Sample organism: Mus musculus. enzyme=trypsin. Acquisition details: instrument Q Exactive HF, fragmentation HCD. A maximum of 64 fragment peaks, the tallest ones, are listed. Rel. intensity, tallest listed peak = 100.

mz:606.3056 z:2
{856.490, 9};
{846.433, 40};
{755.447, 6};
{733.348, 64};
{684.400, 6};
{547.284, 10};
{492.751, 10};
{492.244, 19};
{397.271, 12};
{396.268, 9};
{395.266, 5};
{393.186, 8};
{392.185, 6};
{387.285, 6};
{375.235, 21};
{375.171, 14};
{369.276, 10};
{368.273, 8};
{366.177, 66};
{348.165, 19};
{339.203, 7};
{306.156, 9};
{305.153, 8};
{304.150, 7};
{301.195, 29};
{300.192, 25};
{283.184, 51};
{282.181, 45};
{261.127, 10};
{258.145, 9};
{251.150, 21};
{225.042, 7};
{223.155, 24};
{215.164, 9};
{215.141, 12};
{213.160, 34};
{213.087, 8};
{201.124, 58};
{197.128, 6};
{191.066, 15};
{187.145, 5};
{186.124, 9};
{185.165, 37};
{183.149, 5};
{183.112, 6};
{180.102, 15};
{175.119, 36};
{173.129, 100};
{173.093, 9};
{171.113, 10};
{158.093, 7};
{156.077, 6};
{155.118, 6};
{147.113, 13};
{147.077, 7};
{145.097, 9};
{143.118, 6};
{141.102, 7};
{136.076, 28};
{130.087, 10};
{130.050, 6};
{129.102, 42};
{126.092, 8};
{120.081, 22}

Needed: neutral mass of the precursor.
Mass (neutral) 1210.597 Da, computed as (m/z − 1.00728) × 2.

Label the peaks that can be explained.
158.09: y1-NH3
175.12: y1
201.12: a2
348.17: b3-H2O
366.18: b3
375.24: y3
492.24: y9++
547.28: y5
733.35: y7
846.43: y8

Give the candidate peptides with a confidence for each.
DLHIGEGDSIR (confidence 99%)

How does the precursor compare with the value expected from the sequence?
We calculate m/z 606.3044, so the error is +2.0 ppm.

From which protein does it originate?
Persulfide dioxygenase ETHE1, mitochondrial (Ethe1, Q9DCM0), residues 111 to 121.

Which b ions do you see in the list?
b3.